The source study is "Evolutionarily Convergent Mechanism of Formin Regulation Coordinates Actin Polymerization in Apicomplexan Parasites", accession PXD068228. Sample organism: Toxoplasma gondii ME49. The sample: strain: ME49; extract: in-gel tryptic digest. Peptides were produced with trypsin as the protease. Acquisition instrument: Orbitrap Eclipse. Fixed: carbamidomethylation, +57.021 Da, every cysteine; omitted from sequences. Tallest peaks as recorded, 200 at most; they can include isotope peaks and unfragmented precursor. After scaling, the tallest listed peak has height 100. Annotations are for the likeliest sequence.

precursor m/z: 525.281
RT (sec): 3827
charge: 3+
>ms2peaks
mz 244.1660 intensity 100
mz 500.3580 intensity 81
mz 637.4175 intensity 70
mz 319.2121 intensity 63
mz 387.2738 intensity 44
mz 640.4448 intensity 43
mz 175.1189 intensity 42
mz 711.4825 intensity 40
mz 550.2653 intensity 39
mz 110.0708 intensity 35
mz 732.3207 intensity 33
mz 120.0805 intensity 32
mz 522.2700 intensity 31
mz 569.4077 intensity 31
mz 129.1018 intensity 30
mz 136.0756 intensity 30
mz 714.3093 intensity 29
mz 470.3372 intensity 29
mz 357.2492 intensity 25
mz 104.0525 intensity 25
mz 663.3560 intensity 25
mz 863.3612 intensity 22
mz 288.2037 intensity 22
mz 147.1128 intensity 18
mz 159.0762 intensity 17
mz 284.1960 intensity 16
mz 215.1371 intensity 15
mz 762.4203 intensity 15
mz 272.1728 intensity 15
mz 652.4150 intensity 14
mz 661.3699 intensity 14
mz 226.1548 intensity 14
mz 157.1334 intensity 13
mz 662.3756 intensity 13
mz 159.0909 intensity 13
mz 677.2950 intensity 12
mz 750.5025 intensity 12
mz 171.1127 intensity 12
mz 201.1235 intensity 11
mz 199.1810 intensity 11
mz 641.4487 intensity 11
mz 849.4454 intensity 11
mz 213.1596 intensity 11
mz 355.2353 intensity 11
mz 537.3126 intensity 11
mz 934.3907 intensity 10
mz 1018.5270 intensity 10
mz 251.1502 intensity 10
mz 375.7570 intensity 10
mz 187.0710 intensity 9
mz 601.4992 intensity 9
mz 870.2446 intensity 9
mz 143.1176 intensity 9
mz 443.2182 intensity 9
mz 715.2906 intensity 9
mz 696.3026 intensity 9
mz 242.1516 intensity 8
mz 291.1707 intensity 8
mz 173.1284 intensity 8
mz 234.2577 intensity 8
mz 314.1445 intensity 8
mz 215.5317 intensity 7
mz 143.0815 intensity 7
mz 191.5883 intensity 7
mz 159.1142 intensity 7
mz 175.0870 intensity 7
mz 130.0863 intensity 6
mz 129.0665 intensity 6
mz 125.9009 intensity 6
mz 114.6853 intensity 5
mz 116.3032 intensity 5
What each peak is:
mz,ion
147.11,y1
244.17,y2
357.25,y3
470.34,y4
569.41,y5
640.44,y6
711.48,y7
187.07,b2
732.32,b7
863.36,b8
934.39,b9
129.10,y1-H2O
130.09,y1-NH3
226.15,y2-H2O
314.14,b6-H2O++
714.31,b7-H2O
715.29,b7-NH3
159.08,a2
242.15,int(AAV)
284.20,int(AVL)
355.24,int(AAVL)
104.05,immonium M
641.45,y6 isotope
Proposed peptide: DANKESSMAAVLLPK, probability 0.99
Modifications: none | Molecular formula: C67H116N18O23S | Matched intensity: 39% | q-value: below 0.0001 | Protein: RED family protein (TGME49_249360, A0A125YLV9) | Precursor neutral mass: 1572.821 Da